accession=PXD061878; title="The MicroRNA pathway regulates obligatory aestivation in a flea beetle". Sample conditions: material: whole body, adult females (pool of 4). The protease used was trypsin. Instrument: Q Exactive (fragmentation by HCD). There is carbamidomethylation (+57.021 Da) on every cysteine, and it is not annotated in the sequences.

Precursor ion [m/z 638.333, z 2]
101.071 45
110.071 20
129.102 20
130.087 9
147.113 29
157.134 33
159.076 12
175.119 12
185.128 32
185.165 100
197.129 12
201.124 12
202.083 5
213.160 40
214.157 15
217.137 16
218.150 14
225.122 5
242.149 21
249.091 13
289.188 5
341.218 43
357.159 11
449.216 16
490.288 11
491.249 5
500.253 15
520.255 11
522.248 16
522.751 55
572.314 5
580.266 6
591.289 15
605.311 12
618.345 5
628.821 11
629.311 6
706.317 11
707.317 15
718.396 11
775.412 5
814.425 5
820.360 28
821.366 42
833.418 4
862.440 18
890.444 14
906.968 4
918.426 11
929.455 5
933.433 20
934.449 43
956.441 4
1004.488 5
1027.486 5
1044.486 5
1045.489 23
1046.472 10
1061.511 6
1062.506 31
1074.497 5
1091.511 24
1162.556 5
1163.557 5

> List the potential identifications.
#1 LASNGDIDTLEK, probability 90%

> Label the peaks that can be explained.
y1 (147.113), y4 (490.288), y5 (605.311), y6 (718.396), y7 (833.418), y8 (890.444), y9 (1004.488), y10 (1091.511), y11 (1162.556), b2 (185.128), y1-H2O (129.102), y1-NH3 (130.087), y10-NH3 (1074.497), a2 (157.134), precursor-H2O 2+ (629.311), y11 13C (1163.557)

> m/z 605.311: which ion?
The ion observed at m/z 605.311 is y5. It represents the last 5 residues (DTLEK), charge 1+.

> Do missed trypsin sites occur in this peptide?
There are none.

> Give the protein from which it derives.
PROP1-like PPR domain-containing protein (PSYICH_LOCUS3063, A0A9P0CKM2), residues 1107 to 1118.

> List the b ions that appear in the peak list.
b2.